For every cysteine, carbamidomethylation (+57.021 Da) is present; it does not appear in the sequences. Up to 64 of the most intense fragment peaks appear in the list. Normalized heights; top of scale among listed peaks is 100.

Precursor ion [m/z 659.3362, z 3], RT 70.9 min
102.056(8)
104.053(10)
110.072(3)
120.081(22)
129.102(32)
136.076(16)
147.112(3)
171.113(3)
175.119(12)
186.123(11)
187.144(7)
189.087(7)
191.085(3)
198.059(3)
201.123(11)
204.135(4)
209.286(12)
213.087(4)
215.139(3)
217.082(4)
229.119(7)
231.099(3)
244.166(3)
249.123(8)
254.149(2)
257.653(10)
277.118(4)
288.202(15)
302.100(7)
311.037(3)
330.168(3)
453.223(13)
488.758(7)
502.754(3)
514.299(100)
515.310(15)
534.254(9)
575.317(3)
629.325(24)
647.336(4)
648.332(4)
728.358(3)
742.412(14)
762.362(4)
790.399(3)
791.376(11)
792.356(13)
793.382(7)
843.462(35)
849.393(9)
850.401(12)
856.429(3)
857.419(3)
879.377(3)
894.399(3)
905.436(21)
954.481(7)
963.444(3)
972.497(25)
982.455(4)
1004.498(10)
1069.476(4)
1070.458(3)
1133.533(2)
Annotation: 175.12 (y1 +R), 288.20 (y2 +I), 514.30 (y4 +PE), 257.65 (y4(2+)), 629.33 (y5 +D), 742.41 (y6 +L), 843.46 (y7 +T), 972.50 (y8 +E), 171.11 (b2 +IG), 575.32 (b5 +KFE), 905.44 (b8 +SEN), 453.22 (b8(2+)), 1004.50 (b9 +V), 502.75 (b9(2+)), 1133.53 (b10 +E), 954.48 (y8-H2O), 186.12 (int. GK), 187.14 (int. TL-CO), 189.09 (int. ES-CO), 201.12 (int. VE-CO), 213.09 (int. DP), 215.14 (int. TL), 217.08 (int. ES), 229.12 (int. VE), 231.10 (int. ET), 249.12 (int. FE-CO), 277.12 (int. FE), 330.17 (int. VET), 102.06 (E immonium), 120.08 (F immonium)
Putative peptide: IGKFESENVETLDPEIR
Posterior probability: 99%
Formula: C86H138N22O31
Calculated monoisotopic mass: 1974.9898 Da
Precursor error: -1.5 ppm
Share of listed intensity explained: 64%
Bonds covered: 10 of 16
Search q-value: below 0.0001
Neutral mass: 1974.987 Da

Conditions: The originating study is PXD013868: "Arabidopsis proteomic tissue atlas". The sample originates from Arabidopsis thaliana. Experimental condition: strain: Columbia-0; genotype: wild type. Cleavage enzyme: trypsin. Note that the data were acquired on Q Exactive HF with HCD fragmentation.